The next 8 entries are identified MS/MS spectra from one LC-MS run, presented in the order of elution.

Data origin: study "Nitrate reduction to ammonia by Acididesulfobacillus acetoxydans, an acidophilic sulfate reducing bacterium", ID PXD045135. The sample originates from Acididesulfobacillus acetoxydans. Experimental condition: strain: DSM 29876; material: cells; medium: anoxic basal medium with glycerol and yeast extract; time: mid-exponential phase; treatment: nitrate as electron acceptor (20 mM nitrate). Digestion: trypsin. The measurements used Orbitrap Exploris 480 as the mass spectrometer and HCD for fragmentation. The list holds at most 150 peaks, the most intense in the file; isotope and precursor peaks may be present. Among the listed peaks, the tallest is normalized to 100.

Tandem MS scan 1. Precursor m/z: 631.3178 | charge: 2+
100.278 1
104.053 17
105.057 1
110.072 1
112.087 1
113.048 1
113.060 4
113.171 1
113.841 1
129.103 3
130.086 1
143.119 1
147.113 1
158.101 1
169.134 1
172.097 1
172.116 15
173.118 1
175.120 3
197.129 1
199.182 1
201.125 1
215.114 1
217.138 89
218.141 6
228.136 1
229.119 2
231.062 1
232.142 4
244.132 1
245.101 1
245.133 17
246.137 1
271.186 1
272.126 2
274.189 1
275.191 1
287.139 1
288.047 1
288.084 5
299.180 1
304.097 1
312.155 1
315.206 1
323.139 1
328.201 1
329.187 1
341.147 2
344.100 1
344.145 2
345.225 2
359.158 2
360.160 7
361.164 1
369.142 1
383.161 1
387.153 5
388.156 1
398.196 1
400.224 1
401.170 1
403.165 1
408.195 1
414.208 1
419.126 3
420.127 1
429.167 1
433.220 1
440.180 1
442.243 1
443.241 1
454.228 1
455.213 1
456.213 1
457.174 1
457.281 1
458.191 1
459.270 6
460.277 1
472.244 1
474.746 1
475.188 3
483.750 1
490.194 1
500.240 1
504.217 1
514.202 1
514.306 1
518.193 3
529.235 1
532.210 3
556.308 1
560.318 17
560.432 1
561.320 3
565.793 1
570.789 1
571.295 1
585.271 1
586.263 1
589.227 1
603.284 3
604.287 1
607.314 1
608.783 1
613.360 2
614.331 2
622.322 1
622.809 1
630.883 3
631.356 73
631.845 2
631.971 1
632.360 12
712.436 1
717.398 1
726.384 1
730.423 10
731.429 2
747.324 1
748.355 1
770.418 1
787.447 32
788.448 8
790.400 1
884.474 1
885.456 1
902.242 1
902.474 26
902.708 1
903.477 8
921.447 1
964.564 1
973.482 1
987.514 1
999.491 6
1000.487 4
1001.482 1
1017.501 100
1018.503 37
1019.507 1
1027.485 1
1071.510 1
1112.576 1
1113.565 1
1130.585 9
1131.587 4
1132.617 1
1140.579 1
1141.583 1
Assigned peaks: 104.053: Imm-M; 105.057: Imm-M M+1; 112.087: Imm-R-NH3; 175.120: y1; 201.125: internal ID-CO; 215.114: y2-NH3; 217.138: a2; 218.141: a2 M+1; 228.136: internal NL; 229.119: internal ID; 231.062: internal DD; 232.142: y2; 245.133: b2; 246.137: b2 M+1; 272.126: internal DGV; 287.139: internal ATN; 288.084: internal DDG; 328.201: y3-NH3; 344.145: internal IDD; 345.225: y3; 360.160: b3; 361.164: b3 M+1; 387.153: internal DDGV; 388.156: internal DDGV M+1; 400.224: internal ATNL; 401.170: internal IDDG; 442.243: y4-NH3; 457.174: b4-H2O; 459.270: y4; 460.277: y4 M+1; 475.188: b4; 504.217: a5; 514.202: b5-H2O; 532.210: b5; 560.318: y5; 561.320: y5 M+1; 565.793: y11 2+; 614.331: y6-NH3; 622.809: precursor-NH3 2+; 730.423: y7; 731.429: y7 M+1; 770.418: y8-NH3; 787.447: y8; 788.448: y8 M+1; 902.474: y9; 903.477: y9 M+1; 999.491: y10-H2O; 1000.487: y10-H2O M+1; 1001.482: y10-H2O M+2; 1017.501: y10; 1018.503: y10 M+1; 1019.507: y10 M+2; 1112.576: y11-H2O; 1113.565: y11-NH3; 1130.585: y11; 1131.587: y11 M+1
Rank 1: MIDDGVATNLGR
Assignment confidence: 0.99
Close rivals: none found
Calculated monoisotopic mass: 1260.6132 Da; Bond coverage: 10 of 11; Order not fixed by the main ion series: V6-A7

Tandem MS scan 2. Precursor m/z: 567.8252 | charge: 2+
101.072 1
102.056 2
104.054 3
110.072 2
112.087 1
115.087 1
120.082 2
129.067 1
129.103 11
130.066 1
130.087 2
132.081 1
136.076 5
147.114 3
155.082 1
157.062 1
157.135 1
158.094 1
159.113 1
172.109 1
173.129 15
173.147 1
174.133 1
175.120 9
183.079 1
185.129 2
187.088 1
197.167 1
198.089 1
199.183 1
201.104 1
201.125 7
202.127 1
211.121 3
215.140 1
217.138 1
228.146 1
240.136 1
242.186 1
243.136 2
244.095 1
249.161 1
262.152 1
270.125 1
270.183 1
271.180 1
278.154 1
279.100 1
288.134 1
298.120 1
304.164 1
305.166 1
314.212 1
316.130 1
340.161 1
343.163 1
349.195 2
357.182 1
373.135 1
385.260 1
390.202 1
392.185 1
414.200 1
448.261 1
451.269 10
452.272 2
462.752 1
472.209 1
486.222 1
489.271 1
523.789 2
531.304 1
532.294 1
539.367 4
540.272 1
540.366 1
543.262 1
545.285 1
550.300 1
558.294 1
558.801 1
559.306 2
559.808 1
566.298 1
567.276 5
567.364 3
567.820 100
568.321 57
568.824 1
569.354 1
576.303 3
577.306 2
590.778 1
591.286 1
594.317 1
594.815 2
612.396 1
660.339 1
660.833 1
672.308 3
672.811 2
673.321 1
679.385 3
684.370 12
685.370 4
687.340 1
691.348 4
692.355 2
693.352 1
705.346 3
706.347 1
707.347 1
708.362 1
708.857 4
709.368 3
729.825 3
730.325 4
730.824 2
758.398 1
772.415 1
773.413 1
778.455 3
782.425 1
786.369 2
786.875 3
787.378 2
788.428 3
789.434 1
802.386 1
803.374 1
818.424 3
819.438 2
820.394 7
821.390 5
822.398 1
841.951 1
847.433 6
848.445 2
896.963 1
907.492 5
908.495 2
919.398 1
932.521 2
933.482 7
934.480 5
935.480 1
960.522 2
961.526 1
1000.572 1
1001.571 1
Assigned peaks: 102.056: Imm-E; 112.087: Imm-R-NH3; 136.076: Imm-Y; 158.094: y1-NH3; 175.120: y1; 211.121: b2-NH3; 228.146: b2; 271.180: y2-NH3; 340.161: b3-NH3; 392.185: internal LDY; 451.269: y3; 452.272: y3 M+1; 523.789: y8-NH3 2+; 532.294: y8 2+; 559.306: precursor-NH3 2+; 559.808: precursor-NH3 2+ M+1; 567.820: precursor 2+; 568.321: precursor 2+ M+1; 568.824: precursor 2+ M+2; 679.385: y5; 684.370: b6; 685.370: b6 M+1; 778.455: y6; 819.438: a7; 847.433: b7; 907.492: y7; 908.495: y7 M+1; 932.521: a8; 960.522: b8; 961.526: b8 M+1
Rank 1: AREVLDYIR
Assignment confidence: 0.90
Close rivals: none found
Calculated monoisotopic mass: 1133.6193 Da; Bond coverage: 7 of 8; Order not fixed by the main ion series: L5-D6
Probable second peptide in the scan: SLIENEVAMK [z=2] - 147.114: y1; 201.125: b2; 278.154: y2; 448.261: y4; 577.306: y5; 691.348: y6; 820.394: y7

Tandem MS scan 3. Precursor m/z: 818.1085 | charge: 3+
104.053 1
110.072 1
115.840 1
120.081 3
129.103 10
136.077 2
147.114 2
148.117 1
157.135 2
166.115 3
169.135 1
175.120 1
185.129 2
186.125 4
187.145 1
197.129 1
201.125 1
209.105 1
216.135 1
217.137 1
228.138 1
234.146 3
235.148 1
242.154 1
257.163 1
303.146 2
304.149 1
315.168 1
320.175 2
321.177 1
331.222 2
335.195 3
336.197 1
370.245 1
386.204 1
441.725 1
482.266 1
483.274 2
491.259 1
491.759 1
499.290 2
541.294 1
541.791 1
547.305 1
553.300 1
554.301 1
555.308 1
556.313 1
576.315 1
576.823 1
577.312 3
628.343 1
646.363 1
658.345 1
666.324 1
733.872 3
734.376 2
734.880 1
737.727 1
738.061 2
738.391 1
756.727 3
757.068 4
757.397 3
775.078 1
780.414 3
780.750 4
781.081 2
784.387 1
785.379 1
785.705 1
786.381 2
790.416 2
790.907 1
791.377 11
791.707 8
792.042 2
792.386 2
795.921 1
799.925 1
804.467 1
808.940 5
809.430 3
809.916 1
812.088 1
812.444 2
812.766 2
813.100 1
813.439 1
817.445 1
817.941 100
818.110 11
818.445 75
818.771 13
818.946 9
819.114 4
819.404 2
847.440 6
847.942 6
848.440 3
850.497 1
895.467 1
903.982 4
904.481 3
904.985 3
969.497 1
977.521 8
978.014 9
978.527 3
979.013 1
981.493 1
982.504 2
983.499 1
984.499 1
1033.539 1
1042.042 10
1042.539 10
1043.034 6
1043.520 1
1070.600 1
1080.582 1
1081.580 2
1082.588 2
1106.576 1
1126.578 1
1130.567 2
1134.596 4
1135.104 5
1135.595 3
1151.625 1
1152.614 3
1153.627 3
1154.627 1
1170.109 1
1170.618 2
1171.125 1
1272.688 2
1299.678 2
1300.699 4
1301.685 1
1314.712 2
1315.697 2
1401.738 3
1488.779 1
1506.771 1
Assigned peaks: 120.081: Imm-F; 136.077: Imm-Y; 157.135: a2; 166.115: y2 2+; 175.120: y1; 185.129: b2; 242.154: b3; 257.163: internal AGK; 315.168: b6-NH3 2+; 331.222: y2; 370.245: b4; 386.204: internal AGKE; 482.266: b5-NH3; 499.290: b5; 547.305: y4; 628.343: b6-H2O; 646.363: b6; 733.872: y13 2+; 734.376: y13 2+ M+1; 734.880: y13 2+ M+2; 737.727: y19 3+; 738.061: y19 3+ M+1; 738.391: y19 3+ M+2; 780.414: y21 3+; 780.750: y21 3+ M+1; 781.081: y21 3+ M+2; 790.416: y14 2+; 818.110: precursor 3+; 847.440: y15 2+; 847.942: y15 2+ M+1; 848.440: y15 2+ M+2; 895.467: y16-NH3 2+; 903.982: y16 2+; 904.481: y16 2+ M+1; 904.985: y16 2+ M+2; 977.521: y17 2+; 1042.042: y18 2+; 1042.539: y18 2+ M+1; 1043.034: y18 2+ M+2; 1134.596: y20 2+; 1135.104: y20 2+ M+1; 1170.109: y21 2+; 1170.618: y21 2+ M+1; 1171.125: y21 2+ M+2
Rank 1: IAGKEFINLSSNNYLGLATDRR
Assignment confidence: 0.99
Close rivals: none found
Calculated monoisotopic mass: 2451.2870 Da; Bond coverage: 12 of 21; Order not fixed by the main ion series: S10-A18, T19-D20

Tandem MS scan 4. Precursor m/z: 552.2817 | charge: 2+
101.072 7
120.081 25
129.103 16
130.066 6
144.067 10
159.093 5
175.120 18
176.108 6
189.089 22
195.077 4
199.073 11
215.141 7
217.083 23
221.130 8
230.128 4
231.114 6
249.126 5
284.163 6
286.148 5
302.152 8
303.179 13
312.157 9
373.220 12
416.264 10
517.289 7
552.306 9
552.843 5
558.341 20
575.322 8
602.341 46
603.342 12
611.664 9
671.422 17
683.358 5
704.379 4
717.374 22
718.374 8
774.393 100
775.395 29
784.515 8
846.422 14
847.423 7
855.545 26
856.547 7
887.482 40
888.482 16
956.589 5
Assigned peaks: 101.072: Imm-Q; 159.093: Imm-W; 175.120: y1; 189.089: a2; 199.073: b2-H2O; 215.141: internal TL; 217.083: b2; 286.148: y2-NH3; 303.179: y2; 312.157: b3-H2O; 416.264: y3; 602.341: y4; 603.342: y4 M+1; 717.374: y5; 718.374: y5 M+1; 774.393: y6; 775.395: y6 M+1; 887.482: y7; 888.482: y7 M+1
Rank 1: DTLGDWLQR
Assignment confidence: 0.99
Close rivals: none found
Calculated monoisotopic mass: 1102.5407 Da; Bond coverage: 7 of 8; Order not fixed by the main ion series: D1-T2
Probable second peptide in the scan: FTALLNGVLR [z=2] - 249.126: b2; 558.341: y5; 671.422: y6; 855.545: y8; 956.589: y9

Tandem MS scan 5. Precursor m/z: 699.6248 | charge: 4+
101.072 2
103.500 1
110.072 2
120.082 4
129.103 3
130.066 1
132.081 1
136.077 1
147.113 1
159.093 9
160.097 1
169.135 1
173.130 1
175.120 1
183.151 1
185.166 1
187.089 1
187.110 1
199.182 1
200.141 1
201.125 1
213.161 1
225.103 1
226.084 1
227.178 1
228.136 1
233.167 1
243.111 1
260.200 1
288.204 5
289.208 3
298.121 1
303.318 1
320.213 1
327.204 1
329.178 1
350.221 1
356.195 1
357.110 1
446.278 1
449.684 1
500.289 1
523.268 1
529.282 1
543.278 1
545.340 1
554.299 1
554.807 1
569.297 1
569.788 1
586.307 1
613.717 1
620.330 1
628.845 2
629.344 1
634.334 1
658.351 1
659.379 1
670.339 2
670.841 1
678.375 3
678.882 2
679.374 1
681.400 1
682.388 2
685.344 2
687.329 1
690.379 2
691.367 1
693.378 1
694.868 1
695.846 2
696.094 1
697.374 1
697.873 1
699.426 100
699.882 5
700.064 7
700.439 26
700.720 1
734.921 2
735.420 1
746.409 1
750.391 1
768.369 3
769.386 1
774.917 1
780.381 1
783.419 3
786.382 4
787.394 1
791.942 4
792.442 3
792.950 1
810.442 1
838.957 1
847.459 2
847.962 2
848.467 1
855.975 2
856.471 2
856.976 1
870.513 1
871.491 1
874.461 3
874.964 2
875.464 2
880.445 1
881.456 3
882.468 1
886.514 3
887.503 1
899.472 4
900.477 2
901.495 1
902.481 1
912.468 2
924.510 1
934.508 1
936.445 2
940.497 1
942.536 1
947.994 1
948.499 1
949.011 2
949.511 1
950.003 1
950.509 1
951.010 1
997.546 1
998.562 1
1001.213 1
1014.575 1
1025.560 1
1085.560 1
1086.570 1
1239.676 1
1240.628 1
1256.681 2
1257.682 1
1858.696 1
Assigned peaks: 101.072: Imm-Q; 110.072: Imm-H; 129.103: y1-H2O; 136.077: Imm-Y; 147.113: y1; 159.093: Imm-W; 160.097: Imm-W M+1; 185.166: a2; 200.141: internal NL-CO; 213.161: b2; 228.136: internal NL; 243.111: internal QN; 327.204: internal NLV; 350.221: b3; 356.195: internal QNL; 446.278: y4; 529.282: internal TLWQ; 543.278: b9 2+; 545.340: y5; 620.330: y12-NH3 2+; 628.845: y12 2+; 629.344: y12 2+ M+1; 659.379: y6; 678.375: y13 2+; 678.882: y13 2+ M+1; 685.344: b6; 734.921: y14 2+; 735.420: y14 2+ M+1; 768.369: b7-H2O; 783.419: y15-NH3 2+; 786.382: b7; 791.942: y15 2+; 792.442: y15 2+ M+1; 792.950: y15 2+ M+2; 847.459: y16-NH3 2+; 847.962: y16-NH3 2+ M+1; 848.467: y16-NH3 2+ M+2; 855.975: y16 2+; 856.471: y16 2+ M+1; 856.976: y16 2+ M+2; 881.456: b8-H2O; 886.514: y9; 899.472: b8; 900.477: b8 M+1; 940.497: y17-NH3 2+; 949.011: y17 2+; 949.511: y17 2+ M+1; 997.546: y10-NH3; 1014.575: y10; 1085.560: b9; 1086.570: b9 M+1; 1239.676: y12-NH3; 1256.681: y12; 1257.682: y12 M+1
Rank 1: LVHDGYTLWQNLVNQQGGLNVNGKK
Assignment confidence: 0.99
Close rivals: none found
Calculated monoisotopic mass: 2794.4515 Da; Bond coverage: 16 of 24; Order not fixed by the main ion series: L1-V2, D4-Y6, N14-Q15, G17-L19, N22-K24

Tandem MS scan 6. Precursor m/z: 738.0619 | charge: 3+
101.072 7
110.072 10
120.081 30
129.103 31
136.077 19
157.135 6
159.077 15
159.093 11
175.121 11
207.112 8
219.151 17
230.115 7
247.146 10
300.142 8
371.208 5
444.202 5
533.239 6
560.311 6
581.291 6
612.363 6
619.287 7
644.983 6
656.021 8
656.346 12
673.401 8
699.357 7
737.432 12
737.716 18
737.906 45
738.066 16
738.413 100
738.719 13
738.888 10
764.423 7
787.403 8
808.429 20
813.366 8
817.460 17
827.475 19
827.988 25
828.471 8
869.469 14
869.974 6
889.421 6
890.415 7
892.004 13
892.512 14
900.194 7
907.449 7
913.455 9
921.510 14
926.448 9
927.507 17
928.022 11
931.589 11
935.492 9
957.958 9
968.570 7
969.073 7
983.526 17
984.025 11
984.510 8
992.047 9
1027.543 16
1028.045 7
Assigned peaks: 101.072: Imm-Q; 159.077: b2; 175.121: y1; 230.115: b3; 560.311: y5; 612.363: y11-NH3 2+; 673.401: y6; 738.066: precursor 3+; 827.475: y15 2+; 892.004: y16 2+; 892.512: y16 2+ M+1; 927.507: y17 2+; 983.526: y18-NH3 2+; 984.025: y18-NH3 2+ M+1; 992.047: y18 2+; 1027.543: y19 2+; 1028.045: y19 2+ M+1
Rank 1: SAAEAEGLENLRQAVLGTLNR
Assignment confidence: 0.90
Close rivals: none found
Calculated monoisotopic mass: 2211.1608 Da; Bond coverage: 8 of 20; Order not fixed by the main ion series: S1-A2, G7-V15, G17-N20

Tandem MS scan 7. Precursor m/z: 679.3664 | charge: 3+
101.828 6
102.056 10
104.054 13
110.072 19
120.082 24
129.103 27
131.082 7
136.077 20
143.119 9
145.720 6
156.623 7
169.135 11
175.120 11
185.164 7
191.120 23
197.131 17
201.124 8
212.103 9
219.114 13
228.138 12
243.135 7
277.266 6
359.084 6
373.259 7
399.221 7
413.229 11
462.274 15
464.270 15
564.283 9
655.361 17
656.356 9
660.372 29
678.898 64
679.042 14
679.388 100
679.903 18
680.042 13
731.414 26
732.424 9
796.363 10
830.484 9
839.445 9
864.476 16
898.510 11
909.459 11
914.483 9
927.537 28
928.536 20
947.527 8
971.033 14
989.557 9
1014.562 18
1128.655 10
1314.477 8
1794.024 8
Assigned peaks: 102.056: Imm-E; 120.082: Imm-F; 129.103: y1-H2O; 136.077: Imm-Y; 191.120: a2; 219.114: b2; 462.274: y4; 464.270: y9 2+; 660.372: y6; 731.414: y7; 732.424: y7 M+1; 796.363: b7; 830.484: y8; 927.537: y9; 928.536: y9 M+1; 1014.562: y10
Rank 1: AFAEYDVLLSPVAPTPAFK
Assignment confidence: 0.90
Close rivals: none found
Calculated monoisotopic mass: 2035.0666 Da; Bond coverage: 8 of 18; Order not fixed by the main ion series: A1-F2, A3-V7, P14-T15, P16-K19

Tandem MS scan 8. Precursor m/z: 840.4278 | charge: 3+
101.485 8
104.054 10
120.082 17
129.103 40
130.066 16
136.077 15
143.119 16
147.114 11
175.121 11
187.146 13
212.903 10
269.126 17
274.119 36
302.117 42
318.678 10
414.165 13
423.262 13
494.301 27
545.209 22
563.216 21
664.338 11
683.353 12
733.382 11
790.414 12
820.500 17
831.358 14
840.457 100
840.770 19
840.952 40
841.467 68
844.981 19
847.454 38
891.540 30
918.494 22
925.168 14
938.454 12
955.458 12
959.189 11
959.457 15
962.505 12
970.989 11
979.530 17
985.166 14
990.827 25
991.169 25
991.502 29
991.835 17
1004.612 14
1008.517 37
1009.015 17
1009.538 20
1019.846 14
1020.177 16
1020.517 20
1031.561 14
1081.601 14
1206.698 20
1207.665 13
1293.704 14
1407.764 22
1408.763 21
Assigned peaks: 104.054: Imm-M; 129.103: y1-H2O; 136.077: Imm-Y; 147.114: y1; 269.126: internal PGN; 414.165: b5-H2O; 423.262: y3; 494.301: y4; 545.209: b6-H2O; 563.216: b6; 820.500: y7; 844.981: y16 2+; 891.540: y8; 1004.612: y9; 1206.698: y11; 1293.704: y12; 1407.764: y13; 1408.763: y13 M+1
Rank 1: TGDASMPGNPALNSSDLANLVAYLK
Assignment confidence: 0.90
Close rivals: none found
Calculated monoisotopic mass: 2518.2374 Da; Bond coverage: 11 of 24; Order not fixed by the main ion series: T1-M6, P7-N9, P10-L12, S15-D16, N19-V21, Y23-L24